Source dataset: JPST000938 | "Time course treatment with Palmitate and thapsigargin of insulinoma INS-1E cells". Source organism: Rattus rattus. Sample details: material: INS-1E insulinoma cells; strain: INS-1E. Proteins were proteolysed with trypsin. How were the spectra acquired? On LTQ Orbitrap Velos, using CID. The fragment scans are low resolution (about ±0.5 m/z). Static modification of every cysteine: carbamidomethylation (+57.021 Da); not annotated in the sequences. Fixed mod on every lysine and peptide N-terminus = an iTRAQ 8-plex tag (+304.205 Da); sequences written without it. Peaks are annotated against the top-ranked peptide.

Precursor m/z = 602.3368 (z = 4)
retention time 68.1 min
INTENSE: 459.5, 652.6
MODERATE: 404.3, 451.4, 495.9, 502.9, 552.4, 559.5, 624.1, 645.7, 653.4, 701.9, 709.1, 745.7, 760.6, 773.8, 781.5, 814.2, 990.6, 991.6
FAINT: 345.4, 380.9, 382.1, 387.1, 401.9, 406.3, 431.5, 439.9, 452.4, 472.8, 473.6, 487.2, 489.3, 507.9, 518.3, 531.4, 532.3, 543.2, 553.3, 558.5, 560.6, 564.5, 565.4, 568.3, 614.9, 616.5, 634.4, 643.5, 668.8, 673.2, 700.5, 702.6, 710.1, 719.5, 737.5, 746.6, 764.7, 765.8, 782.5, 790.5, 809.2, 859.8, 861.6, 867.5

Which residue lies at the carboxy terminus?
K = lysine.

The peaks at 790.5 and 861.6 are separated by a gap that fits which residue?
The residue matching the gap of 71.1 is alanine (A), residue mass 71.0.

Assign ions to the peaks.
451.4 is y1 +K | 552.4 is y2 +T | 459.5 is y5^2 +DIH | 502.9 is y6^2 +S | 559.5 is y7^2 +I | 624.1 is y8^2 +E | 652.6 is y9^2 +G | 709.1 is y10^2 +L | 773.8 is y11^2 +E | 404.3 is b1 +V | 719.5 is b4 +SLD | 790.5 is b5 +A | 861.6 is b6 +A | 990.6 is b7 +E | 495.9 is b7^2 | 645.7 is b10^2 +LGE | 701.9 is b11^2 +I | 745.7 is b12^2 +S | 452.4 is y1 M+1 | 553.3 is y2 M+1 | 991.6 is b7 M+1

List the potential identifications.
1) VSLDAAELGEISDIHTK [99%]